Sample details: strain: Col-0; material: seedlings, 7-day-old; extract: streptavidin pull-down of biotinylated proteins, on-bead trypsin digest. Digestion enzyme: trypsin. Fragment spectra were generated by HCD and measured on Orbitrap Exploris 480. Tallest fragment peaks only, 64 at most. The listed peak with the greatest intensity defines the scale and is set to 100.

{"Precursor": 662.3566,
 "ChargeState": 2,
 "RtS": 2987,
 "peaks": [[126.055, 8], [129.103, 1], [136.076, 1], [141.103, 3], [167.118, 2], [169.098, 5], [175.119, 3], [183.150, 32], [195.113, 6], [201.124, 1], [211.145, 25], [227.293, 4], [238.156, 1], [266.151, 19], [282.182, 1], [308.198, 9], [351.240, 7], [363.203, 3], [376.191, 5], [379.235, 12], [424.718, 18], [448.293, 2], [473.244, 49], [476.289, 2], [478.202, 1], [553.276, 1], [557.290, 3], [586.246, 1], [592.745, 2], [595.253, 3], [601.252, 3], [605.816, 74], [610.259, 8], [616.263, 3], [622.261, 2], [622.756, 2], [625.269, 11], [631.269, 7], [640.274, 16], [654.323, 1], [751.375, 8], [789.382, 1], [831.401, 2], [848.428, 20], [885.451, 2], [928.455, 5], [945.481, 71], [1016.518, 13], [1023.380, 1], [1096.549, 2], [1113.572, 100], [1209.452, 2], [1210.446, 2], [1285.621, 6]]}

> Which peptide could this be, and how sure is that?
LPPAPPPTGSAYR
Match confidence: 0.99

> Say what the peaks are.
1113.572 y11; 605.816 y12^2+; 945.481 y9; 473.244 y9^2+; 183.150 a2; 211.145 b2; 848.428 y8; 266.151 internal PPA; 424.718 y8^2+; 1016.518 y10; 379.235 b4; 308.198 b3; 751.375 y7; 351.240 a4; 195.113 internal PP; 928.455 y9-NH3; 169.098 internal PA; 376.191 y7^2+; 175.119 y1; 557.290 y11^2+; 141.103 internal PA-CO; 363.203 internal PPAP; 167.118 internal PP-CO; 831.401 y8-NH3; 448.293 a5; 476.289 b5; 1096.549 y11-NH3; 553.276 y5; 136.076 imm. Y; 654.323 y6

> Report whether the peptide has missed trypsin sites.
Zero.